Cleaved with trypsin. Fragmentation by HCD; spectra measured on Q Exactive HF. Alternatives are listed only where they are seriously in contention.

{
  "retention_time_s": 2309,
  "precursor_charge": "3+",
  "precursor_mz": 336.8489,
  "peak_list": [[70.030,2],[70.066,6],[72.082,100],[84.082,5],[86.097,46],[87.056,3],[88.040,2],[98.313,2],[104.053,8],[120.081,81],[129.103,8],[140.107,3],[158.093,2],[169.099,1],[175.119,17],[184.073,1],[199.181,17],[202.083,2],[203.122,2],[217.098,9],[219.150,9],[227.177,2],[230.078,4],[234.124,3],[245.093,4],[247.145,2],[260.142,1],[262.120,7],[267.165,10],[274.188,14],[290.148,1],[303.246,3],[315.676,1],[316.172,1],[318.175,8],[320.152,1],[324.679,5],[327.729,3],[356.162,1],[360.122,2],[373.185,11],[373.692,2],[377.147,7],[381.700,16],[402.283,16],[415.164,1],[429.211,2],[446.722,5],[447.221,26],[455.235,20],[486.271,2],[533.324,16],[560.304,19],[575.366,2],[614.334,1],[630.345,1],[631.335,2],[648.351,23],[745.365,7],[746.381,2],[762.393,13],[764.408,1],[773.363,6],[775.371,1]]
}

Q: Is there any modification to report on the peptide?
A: No modifications to list.

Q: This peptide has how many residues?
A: The peptide is 8 residues long.

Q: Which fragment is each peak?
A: immonium V 72.08; immonium K-NH3 84.08; immonium N 87.06; immonium D 88.04; immonium M 104.05; immonium F 120.08; y(1)-NH3 158.09; y(1) 175.12; ND-CO internal 202.08; a(2) 219.15; ND internal 230.08; FN-CO internal 234.12; b(2) 247.15; MK internal 260.14; FN internal 262.12; y(4)²⁺ 267.17; y(2) 274.19; y(5)-H2O²⁺ 315.68; y(5)²⁺ 324.68; y(6)-NH3²⁺ 373.19; FND internal 377.15; y(6)²⁺ 381.70; y(3) 402.28; y(7)-NH3²⁺ 446.72; y(7)²⁺ 455.24; y(4) 533.32; y(5)-H2O 630.35; y(5) 648.35; y(6)-NH3 745.37; y(6) 762.39

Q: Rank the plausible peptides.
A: VFNDMKVR
Certainty: 0.99

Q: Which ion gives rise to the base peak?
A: Ion: immonium V. m/z: 72.082. Corresponds to the immonium ion of valine.

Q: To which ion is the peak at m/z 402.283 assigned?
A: m/z 402.283, ion y(3), the last 3 residues (KVR), charge 1+.